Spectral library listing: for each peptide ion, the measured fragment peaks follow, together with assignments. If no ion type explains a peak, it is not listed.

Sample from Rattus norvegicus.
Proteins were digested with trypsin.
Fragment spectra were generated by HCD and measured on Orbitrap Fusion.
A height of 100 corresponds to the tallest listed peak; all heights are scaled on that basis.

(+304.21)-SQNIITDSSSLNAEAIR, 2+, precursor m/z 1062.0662
158.092	4	y1-17
175.119	39	y1
288.203	5	y2
305.214	19	tag ion
315.130	4	NAE internal
342.213	4	y3-17
359.240	35	y3
364.251	8	a1
392.246	38	b1
488.283	6	y4
492.310	9	a2
502.294	6	b2-18
520.305	21	b2
559.320	9	y5
606.353	8	a3
634.348	64	b3
656.336	4	y6-17
673.363	11	y6
719.437	25	a4
747.432	64	b4
786.447	6	y7
832.522	4	a5
860.516	33	b5
873.478	7	y8
960.510	10	y9
961.563	11	b6
1029.533	5	y10-18
1047.542	100	y10
1053.060	18	precursor-18^2+
1053.555	29	precursor-17^2+
1076.589	22	b7
1162.569	19	y11
1263.617	39	y12
1319.676	5	b10-18
1376.701	45	y13
1489.785	8	y14
1603.827	11	y15
1731.884	6	y16
1818.917	6	b15-17
ID confidence: 0.99

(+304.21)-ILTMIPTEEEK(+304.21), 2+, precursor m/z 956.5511
305.214	53	tag ion
390.303	31	a1
418.298	73	b1
451.320	46	y1
457.193	4	PTEE internal
531.383	44	b2
580.362	13	y2
586.236	6	PTEEE internal
614.420	10	b3-18
632.430	50	b3
709.404	14	y3
735.476	11	a4
745.460	22	b4-18
763.471	65	b4
838.447	9	y4
848.560	8	a5
876.554	51	b5
939.494	6	y5
1018.540	7	y6-18
1036.548	100	y6
1149.634	9	y7
1280.671	8	y8
1381.726	5	y9
1494.805	8	y10
ID confidence: 0.99

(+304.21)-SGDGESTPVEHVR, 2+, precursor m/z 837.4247
175.119	40	y1
209.140	8	HV-28 internal
237.135	11	HV internal
249.098	7	EH-18 internal
267.109	9	EH internal
274.187	14	y2
305.215	18	tag ion
326.171	6	PVE internal
392.247	20	b1
394.220	15	y3-17
411.246	65	y3
463.230	12	PVEH internal
523.264	6	y4-17
540.289	7	y4
562.298	8	PVEHV internal
564.295	49	b3
622.337	14	y5-17
700.835	16	b11^2+
719.384	13	y6-17
736.410	33	y6
750.362	18	b5
828.418	16	precursor-18^2+
828.913	24	precursor-17^2+
920.429	11	b7-18
924.490	31	y8
938.439	23	b7
1093.529	8	y10-17
1110.554	100	y10
1134.560	8	b9
1263.602	23	b10
1282.601	11	y12
ID confidence: 0.99

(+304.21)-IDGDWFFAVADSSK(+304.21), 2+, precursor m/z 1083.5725
120.081	11	immonium F
159.092	8	immonium W
305.215	51	tag ion
306.160	5	WF-28 internal
334.155	4	WF internal
390.304	29	a1
418.299	53	b1
451.320	50	y1
533.326	70	b2
538.352	30	y2
590.347	5	b3
607.373	4	y3-18
625.384	71	y3
705.374	100	b4
740.411	26	y4
811.448	41	y5
863.458	16	a5
891.453	35	b5
910.516	20	y6
981.553	24	y7
1010.527	12	a6
1038.521	31	b6
1075.067	3	precursor-17^2+
1075.570	5	precursor-17^2+ isotope
1128.620	14	y8
1129.624	15	y8 isotope
1157.594	5	a7
1158.596	6	a7 isotope
1185.589	18	b7
1186.592	25	b7 isotope
1256.625	14	b8
1275.694	3	y9
1355.695	7	b9
1461.769	3	y10
1541.760	3	b11
ID confidence: 0.99